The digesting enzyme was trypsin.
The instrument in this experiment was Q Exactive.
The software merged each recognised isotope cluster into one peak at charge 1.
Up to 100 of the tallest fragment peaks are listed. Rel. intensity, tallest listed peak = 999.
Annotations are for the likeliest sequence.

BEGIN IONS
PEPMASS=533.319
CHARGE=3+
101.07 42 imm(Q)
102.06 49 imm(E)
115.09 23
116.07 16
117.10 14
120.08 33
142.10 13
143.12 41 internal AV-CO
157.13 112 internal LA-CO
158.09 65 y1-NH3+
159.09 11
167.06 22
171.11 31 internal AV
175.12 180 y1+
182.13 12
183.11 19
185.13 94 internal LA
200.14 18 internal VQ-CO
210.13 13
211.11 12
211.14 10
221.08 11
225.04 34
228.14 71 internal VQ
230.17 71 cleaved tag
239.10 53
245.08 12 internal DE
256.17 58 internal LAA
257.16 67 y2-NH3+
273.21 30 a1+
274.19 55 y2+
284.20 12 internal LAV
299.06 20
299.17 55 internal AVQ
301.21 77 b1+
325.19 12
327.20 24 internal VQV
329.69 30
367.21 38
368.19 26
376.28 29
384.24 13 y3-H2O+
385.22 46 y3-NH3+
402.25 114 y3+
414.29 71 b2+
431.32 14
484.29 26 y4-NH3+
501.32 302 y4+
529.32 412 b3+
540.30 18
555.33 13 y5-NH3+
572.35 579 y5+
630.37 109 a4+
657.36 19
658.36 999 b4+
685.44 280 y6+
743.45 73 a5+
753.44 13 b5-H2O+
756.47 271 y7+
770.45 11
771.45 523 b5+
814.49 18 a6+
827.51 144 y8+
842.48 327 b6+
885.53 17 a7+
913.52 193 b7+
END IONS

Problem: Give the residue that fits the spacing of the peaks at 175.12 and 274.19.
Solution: Subtraction gives 99.07, which matches the residue mass of valine (V) (99.07).

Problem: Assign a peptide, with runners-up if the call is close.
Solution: [+229.1629]-ALDELAALAVQVR - 99%

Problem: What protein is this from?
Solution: ATP phosphoribosyltransferase regulatory subunit (hisZ, Q0K971), residues 240 to 252.

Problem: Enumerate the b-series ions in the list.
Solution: b1, b2, b3, b4, b5, b6 and b7.

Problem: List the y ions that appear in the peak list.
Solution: y1, y2, y3, y4, y5, y6, y7 and y8.

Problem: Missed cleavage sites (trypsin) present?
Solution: None were missed.